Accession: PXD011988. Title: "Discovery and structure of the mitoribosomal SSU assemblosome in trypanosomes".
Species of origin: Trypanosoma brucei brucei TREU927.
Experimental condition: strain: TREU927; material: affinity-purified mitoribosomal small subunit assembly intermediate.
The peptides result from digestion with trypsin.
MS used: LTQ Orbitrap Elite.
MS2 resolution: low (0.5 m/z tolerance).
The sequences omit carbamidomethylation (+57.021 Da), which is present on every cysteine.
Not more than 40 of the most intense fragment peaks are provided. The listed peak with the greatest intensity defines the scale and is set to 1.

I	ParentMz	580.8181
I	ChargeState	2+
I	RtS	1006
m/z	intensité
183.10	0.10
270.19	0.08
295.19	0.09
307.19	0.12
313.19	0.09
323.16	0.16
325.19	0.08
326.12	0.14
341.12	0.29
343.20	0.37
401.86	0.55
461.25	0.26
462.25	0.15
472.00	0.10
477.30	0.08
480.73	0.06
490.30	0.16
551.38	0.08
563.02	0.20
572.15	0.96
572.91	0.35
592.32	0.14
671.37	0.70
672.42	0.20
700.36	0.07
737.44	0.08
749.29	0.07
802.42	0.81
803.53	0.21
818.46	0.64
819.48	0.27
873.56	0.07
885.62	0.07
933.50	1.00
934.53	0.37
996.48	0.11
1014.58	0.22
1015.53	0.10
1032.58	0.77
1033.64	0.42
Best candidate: KVDFPIGGAEK
Probability: 99%
Also possible: none close
Mods: none
Formula: C53H85N13O16
Theoretical neutral mass: 1159.6237 Da
Precursor error: -1.8 ppm
Matched intensity: 63%
Taxon: Trypanosoma brucei
Observed mass: 1159.622 Da
Ion assignments:
933.50	y9
572.15	p-H2O^2
1032.58	y10
671.37	y7
818.46	y8
1033.64	y10 isotope
934.53	y9 isotope
343.20	b3
819.48	y8 isotope
461.25	y5
1014.58	b10
672.42	y7 isotope
490.30	b4
326.12	b3-NH3
996.48	b10-H2O
325.19	b3-H2O
700.36	b6
885.62	b9